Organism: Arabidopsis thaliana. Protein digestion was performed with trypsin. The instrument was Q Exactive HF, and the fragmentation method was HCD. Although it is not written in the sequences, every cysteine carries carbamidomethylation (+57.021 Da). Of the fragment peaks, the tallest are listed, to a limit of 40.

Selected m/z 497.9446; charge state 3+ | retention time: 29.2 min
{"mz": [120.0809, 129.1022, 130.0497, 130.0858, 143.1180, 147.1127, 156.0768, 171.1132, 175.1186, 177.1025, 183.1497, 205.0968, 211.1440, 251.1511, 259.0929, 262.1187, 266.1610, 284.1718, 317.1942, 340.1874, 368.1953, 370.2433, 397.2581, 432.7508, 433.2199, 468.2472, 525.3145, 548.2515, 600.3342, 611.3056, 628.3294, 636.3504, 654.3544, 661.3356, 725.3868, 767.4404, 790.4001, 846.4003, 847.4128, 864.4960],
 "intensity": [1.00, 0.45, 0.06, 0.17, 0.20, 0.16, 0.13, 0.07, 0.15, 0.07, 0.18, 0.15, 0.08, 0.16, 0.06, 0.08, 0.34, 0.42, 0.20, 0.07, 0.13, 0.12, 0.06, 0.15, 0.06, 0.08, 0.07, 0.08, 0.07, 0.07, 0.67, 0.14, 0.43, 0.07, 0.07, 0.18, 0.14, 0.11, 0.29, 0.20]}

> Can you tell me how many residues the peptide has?
Its length is 13 residues.

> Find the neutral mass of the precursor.
Taking the proton mass 1.00728 off the m/z and then multiplying by 3 gives 1490.812 Da.

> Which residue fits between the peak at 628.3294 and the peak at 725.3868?
Gap 97.0574: proline (P), residue mass 97.0528.

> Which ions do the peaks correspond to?
147.11  y1
284.17  y2
397.26  y3
525.31  y4
654.35  y5
767.44  y6
864.50  y7
432.75  y7++
370.24  b4
628.33  b6
725.39  b7
129.10  y1-H2O
130.09  y1-NH3
266.16  y2-H2O
636.35  y5-H2O
120.08  b3-H2O++
611.31  b6-NH3
600.33  a6
143.12  internal GL-CO
171.11  internal GL
183.15  internal PL-CO
211.14  internal PL
251.15  internal IH
259.09  internal EE
340.19  internal EPL
468.25  internal PLEQ

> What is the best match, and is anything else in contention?
- KAGLEEPLEQIHK (confidence 0.99)

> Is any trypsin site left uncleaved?
Missed cleavage count: 1; located after K1.

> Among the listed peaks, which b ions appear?
b4, b6 and b7.